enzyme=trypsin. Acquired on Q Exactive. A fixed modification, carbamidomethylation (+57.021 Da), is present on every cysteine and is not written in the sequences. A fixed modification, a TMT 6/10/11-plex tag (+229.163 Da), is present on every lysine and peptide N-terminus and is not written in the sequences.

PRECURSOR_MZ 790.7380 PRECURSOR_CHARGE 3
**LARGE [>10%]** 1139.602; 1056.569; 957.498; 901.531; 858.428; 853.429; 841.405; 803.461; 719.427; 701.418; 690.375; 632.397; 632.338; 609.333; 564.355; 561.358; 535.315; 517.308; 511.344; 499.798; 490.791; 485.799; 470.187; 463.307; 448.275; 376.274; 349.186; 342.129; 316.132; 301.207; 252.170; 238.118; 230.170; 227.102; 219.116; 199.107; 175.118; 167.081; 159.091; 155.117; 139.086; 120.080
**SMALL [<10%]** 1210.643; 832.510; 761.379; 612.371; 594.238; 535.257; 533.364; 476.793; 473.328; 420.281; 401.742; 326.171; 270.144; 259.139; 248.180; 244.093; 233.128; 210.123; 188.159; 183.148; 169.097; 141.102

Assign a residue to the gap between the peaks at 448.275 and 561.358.
The spacing of 113.083 matches leucine or isoleucine (L/I), whose residue mass is 113.084.

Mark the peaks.
- 175.118: y1 +R
- 517.308: y4 +QLT
- 632.338: y5 +D
- 761.379: y6 +E
- 858.428: y7 +P
- 957.498: y8 +V
- 1056.569: y9 +V
- 301.207: b1 +A
- 448.275: b2 +F
- 561.358: b3 +L
- 632.397: b4 +A
- 719.427: b5 +S
- 832.510: b6 +L
- 259.139: y2-NH3
- 841.405: y7-NH3
- 1139.602: y10-CH4SO
- 1210.643: y11-CH4SO
- 701.418: b5-H2O
- 901.531: b7-H3PO4
- 420.281: a2
- 533.364: a3
- 141.102: int. PA-CO
- 169.097: int. PA
- 199.107: int. PE-CO
- 227.102: int. PE
- 244.093: int. DQ
- 316.132: int. PAM(+15.99)
- 326.171: int. VPE
- 342.129: int. PED
- 470.187: int. PEDQ
- 120.080: imm F
- 230.170: cleaved tag

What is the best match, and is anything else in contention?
{"AFLASLS(+79.97)PAM(+15.99)VVPEDQLTR": "near certain"}

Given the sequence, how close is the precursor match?
The expected m/z is 790.7374, making the error +0.7 ppm.

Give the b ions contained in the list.
b1, b2, b3, b4, b5 and b6.

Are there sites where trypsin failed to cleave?
Missed sites: 0.